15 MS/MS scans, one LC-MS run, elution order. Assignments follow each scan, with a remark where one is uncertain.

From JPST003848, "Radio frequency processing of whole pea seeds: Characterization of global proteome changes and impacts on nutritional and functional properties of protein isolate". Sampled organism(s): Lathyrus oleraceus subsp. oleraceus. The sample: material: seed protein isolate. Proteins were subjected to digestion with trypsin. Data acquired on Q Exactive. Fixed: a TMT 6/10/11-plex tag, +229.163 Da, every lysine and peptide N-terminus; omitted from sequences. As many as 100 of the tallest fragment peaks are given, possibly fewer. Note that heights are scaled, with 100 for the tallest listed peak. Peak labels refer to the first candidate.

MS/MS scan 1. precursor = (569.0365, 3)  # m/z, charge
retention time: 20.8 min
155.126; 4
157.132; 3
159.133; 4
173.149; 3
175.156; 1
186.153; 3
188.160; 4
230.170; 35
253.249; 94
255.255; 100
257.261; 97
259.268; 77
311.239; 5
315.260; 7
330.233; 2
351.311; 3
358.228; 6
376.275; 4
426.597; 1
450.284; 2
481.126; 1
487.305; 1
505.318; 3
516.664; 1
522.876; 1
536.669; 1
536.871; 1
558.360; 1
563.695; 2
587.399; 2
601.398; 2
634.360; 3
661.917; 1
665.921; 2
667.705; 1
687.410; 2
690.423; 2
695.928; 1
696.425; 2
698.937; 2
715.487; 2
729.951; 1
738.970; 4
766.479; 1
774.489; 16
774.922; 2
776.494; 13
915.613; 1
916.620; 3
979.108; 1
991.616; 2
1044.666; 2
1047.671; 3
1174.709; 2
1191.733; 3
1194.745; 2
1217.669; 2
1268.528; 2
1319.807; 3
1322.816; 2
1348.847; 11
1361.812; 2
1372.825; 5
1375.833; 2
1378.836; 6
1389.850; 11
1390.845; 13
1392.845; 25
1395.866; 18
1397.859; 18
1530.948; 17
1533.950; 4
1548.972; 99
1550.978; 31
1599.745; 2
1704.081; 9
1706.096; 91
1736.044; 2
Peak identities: no ion series assigned
Shortlist: unknown

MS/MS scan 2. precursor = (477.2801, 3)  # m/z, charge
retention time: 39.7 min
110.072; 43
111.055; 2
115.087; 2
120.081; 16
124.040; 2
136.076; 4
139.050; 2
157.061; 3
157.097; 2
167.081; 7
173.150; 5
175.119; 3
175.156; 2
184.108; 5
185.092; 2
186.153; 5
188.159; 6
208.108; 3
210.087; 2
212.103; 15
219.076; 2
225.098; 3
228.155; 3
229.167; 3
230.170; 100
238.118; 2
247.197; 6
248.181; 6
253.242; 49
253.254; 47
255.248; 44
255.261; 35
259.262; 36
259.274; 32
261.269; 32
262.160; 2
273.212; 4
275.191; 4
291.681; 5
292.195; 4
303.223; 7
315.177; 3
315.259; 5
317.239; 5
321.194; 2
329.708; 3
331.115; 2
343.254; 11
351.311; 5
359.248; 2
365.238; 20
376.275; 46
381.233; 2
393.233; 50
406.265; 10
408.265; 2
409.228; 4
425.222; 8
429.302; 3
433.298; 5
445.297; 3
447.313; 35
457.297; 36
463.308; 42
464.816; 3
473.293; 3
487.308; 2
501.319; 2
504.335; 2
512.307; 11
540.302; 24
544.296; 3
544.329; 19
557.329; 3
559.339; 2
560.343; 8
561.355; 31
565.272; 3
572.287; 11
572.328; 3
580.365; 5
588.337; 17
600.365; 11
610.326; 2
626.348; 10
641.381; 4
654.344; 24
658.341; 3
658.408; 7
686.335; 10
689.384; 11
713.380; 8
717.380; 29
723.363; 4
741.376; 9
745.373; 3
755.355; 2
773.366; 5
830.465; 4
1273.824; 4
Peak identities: y1 +K 376.28; y2 +S 463.31; y3 +H 600.37; y7(2+) 544.30; b1 +I 343.25; b2 +N 457.30; b3 +M 588.34; b4 +E 717.38; b5 +L 830.47; y1-NH3 359.25; y2-H2O 445.30; y3-H2O(2+) 291.68; a1 315.26; a2 429.30; a3 560.34; a4 689.38; immonium H 110.07; tag ion 230.17
Shortlist:
1. INMELHSK, probability 95%
Modifications: only the fixed ones | Theoretical neutral mass: 1428.8165 Da | Mass error: +1.4 ppm | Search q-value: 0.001

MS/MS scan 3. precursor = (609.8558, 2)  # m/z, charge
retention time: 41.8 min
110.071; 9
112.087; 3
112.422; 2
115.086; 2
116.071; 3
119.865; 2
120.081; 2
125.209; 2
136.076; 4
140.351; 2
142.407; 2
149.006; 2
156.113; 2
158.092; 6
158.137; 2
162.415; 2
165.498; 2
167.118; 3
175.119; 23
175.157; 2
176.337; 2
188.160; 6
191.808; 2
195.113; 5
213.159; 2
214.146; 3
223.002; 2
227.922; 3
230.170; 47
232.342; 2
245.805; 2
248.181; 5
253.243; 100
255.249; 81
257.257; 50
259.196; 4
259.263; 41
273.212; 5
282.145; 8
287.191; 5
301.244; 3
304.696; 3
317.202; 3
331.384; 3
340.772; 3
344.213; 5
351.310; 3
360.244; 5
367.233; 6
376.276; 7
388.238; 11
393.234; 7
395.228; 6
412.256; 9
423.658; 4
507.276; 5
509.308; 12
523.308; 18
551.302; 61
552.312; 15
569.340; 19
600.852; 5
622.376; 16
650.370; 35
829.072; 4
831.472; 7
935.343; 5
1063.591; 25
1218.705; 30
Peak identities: y1 +R 175.12; y5 569.34; y7 +YV 831.47; b1 +G 287.19; b2 +T 388.24; b3 +Y 551.30; b4 +V 650.37; y1-NH3 158.09; y5-NH3 552.31; a1 259.20; a2 360.24; a3 523.31; a4 622.38; p-H2O(2+) 600.85; p 1218.71; PPS internal 282.15; PPSL internal 395.23; immonium R-NH3 112.09; immonium Y 136.08; tag ion 230.17
Shortlist:
1. GTYVPPSLR, probability 60%

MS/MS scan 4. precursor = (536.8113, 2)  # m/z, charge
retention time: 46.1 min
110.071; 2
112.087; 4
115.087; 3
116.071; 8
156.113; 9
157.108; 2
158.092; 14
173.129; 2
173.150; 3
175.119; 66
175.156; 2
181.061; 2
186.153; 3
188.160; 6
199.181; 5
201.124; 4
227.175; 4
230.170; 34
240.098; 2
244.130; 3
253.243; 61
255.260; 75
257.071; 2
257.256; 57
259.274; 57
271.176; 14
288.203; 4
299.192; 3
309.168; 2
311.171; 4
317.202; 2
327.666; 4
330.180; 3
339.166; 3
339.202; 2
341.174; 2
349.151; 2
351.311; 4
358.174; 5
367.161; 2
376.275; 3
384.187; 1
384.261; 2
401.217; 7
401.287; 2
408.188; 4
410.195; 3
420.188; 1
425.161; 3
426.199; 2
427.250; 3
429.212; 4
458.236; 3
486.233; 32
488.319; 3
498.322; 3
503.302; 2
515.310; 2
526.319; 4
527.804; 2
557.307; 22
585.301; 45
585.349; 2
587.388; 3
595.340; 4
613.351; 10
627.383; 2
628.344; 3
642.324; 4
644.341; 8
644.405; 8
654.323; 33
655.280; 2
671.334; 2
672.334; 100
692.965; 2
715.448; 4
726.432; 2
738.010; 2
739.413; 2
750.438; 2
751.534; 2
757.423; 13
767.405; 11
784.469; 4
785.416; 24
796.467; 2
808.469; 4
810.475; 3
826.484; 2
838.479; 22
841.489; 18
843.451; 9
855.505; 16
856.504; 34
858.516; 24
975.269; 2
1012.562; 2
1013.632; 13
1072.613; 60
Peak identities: y1 +R 175.12; y2 +I 288.20; y3 +L 401.29; y4 +S 488.32; b3 +M(+15.99)AH 585.30; b4 +S 672.33; b5 +L 785.42; y1-H2O 157.11; y1-NH3 158.09; y2-NH3 271.18; y3-NH3 384.26; b4-H2O 654.32; b4-H2O(2+) 327.67; b5-H2O 767.41; a3 557.31; a4 644.34; a5 757.42; p-H2O(2+) 527.80; p 1072.61; immonium H 110.07; immonium R-NH3 112.09; tag ion 230.17
Shortlist:
1. M(+15.99)AHSLIR, probability 25%

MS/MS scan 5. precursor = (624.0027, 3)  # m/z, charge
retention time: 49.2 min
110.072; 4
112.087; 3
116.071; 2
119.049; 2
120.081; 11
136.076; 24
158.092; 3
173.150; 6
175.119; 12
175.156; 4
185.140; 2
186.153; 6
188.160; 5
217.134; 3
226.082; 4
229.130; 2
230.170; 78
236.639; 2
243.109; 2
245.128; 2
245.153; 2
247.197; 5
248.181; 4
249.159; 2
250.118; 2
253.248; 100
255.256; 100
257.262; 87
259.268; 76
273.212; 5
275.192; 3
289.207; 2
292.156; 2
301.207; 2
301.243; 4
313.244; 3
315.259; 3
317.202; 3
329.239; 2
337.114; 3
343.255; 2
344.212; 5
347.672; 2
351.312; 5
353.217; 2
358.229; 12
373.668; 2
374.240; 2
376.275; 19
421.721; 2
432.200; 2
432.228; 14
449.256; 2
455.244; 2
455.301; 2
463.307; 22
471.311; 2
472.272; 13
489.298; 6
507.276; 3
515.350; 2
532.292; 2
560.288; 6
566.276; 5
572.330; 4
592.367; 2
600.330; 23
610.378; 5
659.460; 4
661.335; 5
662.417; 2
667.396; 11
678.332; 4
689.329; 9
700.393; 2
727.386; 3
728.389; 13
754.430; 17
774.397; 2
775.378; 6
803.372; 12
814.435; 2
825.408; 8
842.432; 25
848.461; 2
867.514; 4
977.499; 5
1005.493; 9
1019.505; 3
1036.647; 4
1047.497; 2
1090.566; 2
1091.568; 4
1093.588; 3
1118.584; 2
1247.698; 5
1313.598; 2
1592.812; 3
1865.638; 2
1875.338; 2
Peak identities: no ion series assigned
Shortlist: no confident match

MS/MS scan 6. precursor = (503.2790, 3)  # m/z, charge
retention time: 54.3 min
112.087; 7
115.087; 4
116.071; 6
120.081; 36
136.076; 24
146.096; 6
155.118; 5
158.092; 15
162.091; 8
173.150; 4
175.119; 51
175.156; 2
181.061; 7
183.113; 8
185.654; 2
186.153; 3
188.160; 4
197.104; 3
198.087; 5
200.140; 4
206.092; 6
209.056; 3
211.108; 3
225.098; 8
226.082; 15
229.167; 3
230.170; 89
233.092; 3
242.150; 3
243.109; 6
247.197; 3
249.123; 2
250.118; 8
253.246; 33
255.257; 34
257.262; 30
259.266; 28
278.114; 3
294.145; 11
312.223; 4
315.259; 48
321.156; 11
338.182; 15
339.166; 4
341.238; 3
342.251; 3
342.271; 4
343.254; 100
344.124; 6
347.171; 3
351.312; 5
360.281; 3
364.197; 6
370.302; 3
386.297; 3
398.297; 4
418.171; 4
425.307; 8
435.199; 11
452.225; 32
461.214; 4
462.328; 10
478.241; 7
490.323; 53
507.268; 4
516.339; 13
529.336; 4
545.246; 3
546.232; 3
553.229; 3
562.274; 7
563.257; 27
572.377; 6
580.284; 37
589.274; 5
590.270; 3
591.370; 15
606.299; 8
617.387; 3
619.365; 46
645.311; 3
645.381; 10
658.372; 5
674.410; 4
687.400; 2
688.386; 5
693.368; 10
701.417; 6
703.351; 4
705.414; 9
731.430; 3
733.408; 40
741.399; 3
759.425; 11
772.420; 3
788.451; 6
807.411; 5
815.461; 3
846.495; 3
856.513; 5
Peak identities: no ion series assigned
Shortlist: not identified

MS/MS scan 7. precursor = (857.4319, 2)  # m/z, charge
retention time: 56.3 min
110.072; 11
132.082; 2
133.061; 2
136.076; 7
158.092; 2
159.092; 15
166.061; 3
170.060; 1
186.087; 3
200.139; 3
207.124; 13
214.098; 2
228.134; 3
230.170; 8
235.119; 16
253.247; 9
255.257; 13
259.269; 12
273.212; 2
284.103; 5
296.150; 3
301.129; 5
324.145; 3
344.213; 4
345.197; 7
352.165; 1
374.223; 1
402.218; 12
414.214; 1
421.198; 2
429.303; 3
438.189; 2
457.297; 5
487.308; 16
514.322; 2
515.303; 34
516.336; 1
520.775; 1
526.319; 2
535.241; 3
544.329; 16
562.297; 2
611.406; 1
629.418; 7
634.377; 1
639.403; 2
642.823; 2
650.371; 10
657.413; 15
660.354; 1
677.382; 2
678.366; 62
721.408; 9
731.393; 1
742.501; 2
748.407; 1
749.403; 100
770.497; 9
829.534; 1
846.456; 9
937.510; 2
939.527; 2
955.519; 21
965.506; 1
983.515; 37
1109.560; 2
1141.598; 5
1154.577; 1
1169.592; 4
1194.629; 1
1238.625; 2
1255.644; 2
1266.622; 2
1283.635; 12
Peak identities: no ion series assigned
Shortlist: unassigned

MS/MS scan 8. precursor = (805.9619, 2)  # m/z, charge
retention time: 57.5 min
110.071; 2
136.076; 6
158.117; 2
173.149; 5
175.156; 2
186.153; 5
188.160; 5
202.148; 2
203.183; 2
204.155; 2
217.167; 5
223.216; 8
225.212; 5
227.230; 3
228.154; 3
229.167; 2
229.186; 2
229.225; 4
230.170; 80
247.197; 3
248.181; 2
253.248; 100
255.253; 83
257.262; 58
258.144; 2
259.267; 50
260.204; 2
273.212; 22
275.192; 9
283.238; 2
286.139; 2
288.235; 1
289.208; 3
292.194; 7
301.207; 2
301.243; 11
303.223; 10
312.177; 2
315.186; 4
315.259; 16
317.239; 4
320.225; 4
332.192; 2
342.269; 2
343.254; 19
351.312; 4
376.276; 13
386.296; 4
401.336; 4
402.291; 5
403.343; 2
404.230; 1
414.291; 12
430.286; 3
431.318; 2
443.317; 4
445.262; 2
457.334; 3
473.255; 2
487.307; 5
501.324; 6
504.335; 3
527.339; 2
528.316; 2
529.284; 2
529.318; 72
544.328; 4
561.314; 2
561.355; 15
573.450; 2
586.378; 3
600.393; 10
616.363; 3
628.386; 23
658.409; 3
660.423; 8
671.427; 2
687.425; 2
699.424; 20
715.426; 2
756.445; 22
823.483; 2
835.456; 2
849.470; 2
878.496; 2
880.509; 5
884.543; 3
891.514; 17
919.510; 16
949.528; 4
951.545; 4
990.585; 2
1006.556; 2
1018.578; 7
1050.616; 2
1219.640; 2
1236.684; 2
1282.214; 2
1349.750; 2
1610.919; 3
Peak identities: no ion series assigned
Shortlist: unidentified

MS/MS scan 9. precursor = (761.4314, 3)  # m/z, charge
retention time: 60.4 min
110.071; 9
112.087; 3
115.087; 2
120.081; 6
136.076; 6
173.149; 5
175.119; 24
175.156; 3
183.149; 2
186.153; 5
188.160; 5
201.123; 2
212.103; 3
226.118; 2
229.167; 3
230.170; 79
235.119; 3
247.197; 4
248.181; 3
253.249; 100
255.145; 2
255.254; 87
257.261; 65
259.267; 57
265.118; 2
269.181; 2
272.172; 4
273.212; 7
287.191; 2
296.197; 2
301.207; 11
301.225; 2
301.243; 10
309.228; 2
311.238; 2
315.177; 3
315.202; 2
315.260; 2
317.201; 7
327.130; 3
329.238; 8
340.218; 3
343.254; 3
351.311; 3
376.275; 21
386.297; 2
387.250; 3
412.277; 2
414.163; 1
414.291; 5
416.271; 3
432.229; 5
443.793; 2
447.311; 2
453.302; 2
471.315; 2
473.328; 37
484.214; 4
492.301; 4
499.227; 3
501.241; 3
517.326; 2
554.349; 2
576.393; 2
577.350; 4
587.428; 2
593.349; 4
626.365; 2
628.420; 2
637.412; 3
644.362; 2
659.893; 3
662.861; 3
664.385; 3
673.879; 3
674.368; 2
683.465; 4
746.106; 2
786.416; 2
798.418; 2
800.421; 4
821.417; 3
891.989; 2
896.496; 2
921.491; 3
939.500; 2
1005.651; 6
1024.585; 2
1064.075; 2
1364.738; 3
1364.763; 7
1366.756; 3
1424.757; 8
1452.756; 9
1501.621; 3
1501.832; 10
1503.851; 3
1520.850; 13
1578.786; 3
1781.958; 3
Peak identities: y1 +K 376.28; y2 +P 473.33; y4 +PI 683.47; b1 +V 329.24; b2 +Y 492.30; b3 +T 593.35; b4 +A 664.39; b7 +STS 939.50; b11 1452.76; b12(2+) +F 800.42; b7-H2O 921.49; a1 301.24; a11 1424.76; immonium R-NH3 112.09; immonium F 120.08; immonium Y 136.08; tag ion 230.17
Shortlist:
1. VYTASTSIRDEFPIPK, probability 90%
Modifications: only the fixed ones | Theoretical neutral mass: 2281.2724 Da | Mass error: -0.0 ppm | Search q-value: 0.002

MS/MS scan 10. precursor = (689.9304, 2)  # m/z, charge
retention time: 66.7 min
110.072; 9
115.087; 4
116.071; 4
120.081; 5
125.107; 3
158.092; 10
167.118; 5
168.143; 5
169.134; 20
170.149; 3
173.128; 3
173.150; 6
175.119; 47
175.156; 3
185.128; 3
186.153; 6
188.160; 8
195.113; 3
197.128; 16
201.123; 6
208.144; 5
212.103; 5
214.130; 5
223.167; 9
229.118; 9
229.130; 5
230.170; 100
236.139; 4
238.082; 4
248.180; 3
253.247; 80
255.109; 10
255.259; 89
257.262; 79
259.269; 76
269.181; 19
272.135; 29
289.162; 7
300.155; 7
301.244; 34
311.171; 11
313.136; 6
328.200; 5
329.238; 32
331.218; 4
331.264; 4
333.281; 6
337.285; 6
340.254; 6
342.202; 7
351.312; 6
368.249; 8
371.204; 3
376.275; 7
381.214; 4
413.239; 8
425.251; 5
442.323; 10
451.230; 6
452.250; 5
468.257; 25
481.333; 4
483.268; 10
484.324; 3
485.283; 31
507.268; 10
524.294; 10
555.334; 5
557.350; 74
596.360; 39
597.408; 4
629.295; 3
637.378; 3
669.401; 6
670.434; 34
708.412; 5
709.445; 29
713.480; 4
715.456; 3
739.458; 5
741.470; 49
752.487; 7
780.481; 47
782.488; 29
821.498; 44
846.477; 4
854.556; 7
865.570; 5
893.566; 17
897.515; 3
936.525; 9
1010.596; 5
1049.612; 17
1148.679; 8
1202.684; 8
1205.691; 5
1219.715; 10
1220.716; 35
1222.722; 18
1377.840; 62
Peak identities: no ion series assigned
Shortlist: none found

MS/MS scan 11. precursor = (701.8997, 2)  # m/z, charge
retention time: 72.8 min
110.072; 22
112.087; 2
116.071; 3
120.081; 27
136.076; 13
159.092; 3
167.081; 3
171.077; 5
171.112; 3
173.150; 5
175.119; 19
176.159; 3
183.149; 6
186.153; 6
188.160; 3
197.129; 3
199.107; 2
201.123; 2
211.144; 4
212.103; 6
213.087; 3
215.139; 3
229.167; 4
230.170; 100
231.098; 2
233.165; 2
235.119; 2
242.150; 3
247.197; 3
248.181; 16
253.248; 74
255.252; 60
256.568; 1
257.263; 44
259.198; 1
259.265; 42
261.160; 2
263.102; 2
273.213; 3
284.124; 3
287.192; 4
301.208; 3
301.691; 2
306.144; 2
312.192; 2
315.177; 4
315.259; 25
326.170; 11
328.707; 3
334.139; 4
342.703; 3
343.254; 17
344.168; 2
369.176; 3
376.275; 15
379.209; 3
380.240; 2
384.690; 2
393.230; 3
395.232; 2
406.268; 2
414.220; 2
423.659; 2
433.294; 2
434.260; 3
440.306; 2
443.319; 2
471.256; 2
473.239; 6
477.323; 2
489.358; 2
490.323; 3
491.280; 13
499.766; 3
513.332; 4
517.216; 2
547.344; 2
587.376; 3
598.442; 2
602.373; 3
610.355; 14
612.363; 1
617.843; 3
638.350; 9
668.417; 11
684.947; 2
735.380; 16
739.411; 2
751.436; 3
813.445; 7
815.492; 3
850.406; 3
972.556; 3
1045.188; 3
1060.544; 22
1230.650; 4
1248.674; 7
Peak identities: y1 +R 175.12; y6 735.38; y7 +D 850.41; y9 +PL 1060.54; b1 +I 343.25; b2 +P 440.31; b4 +LD 668.42; b5 +F 815.49; y8-H2O(2+) 473.24; a1 315.26; immonium R-NH3 112.09; immonium F 120.08; tag ion 230.17
Shortlist:
1. IPLDFLQGDR, probability 60%

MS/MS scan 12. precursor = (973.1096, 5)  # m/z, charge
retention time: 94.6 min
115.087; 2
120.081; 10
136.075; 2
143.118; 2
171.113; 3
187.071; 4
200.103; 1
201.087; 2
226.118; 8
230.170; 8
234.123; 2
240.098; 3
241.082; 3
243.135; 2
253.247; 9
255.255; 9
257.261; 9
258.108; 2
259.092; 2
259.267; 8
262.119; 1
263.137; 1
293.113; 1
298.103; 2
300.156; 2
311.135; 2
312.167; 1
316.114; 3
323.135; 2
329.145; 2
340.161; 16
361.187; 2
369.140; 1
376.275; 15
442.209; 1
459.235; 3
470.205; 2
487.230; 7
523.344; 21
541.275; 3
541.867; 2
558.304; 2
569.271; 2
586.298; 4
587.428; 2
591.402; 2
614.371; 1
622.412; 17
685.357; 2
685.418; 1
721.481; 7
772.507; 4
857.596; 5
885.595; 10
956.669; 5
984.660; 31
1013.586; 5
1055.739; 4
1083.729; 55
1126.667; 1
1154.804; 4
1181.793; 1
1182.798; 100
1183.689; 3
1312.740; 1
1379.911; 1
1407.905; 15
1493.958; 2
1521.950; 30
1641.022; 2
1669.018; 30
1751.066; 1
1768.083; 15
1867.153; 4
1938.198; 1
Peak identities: no ion series assigned
Shortlist: unknown
A peptide near this m/z would explain some peaks: KGQLVVVPQNFVVAEQAGEEEGLEYVVFK/4 at m/z 974.05, with y1 376.28; y2 523.34; y3 622.41; y4 721.48; b3 772.51; b4 885.60; b5 984.66; y6 1013.59; b6 1083.73; y7 1126.67; b7 1182.80; y8 1183.69; y9 1312.74; b9 1407.91; b10 1521.95; b11 1669.02; b12 1768.08; b13 1867.15; b14 1938.20

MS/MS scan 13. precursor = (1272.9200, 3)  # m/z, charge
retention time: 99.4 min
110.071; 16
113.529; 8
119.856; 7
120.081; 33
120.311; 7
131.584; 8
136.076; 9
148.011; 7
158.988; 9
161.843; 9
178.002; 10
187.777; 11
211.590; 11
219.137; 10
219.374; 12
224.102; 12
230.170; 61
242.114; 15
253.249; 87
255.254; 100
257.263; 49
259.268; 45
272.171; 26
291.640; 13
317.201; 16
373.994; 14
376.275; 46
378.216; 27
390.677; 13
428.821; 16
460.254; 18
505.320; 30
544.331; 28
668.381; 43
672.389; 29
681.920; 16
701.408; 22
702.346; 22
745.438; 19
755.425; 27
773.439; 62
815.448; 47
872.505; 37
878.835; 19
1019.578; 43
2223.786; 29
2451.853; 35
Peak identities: no ion series assigned
Shortlist: no reliable match

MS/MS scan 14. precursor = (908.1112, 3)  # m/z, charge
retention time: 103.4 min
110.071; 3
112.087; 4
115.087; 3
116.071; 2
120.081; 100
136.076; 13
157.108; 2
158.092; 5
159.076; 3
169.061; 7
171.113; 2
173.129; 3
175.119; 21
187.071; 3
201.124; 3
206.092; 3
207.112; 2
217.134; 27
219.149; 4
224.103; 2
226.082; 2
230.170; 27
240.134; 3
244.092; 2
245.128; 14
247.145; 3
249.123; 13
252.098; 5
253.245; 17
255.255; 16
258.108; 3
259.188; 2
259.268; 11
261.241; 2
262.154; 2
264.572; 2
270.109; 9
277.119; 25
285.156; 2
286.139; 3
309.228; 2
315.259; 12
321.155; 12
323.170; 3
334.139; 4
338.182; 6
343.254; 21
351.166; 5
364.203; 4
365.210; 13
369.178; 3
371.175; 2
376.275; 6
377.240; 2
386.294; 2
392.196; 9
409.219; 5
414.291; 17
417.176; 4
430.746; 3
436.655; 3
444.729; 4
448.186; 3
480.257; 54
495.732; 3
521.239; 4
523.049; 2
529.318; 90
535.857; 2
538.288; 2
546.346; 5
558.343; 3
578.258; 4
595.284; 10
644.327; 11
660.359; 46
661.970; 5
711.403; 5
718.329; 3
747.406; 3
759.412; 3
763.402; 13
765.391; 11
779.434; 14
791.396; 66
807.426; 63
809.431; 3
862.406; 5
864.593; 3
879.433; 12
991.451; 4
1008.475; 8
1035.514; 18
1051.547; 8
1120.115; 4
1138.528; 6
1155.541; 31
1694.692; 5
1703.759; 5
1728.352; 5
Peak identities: no ion series assigned
Shortlist: unidentified

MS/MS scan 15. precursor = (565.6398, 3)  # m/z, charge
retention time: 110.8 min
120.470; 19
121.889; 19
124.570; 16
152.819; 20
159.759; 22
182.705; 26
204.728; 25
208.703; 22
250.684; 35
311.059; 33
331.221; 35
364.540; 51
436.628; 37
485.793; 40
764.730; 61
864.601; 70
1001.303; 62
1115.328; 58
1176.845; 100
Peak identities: no ion series assigned
Shortlist: unassigned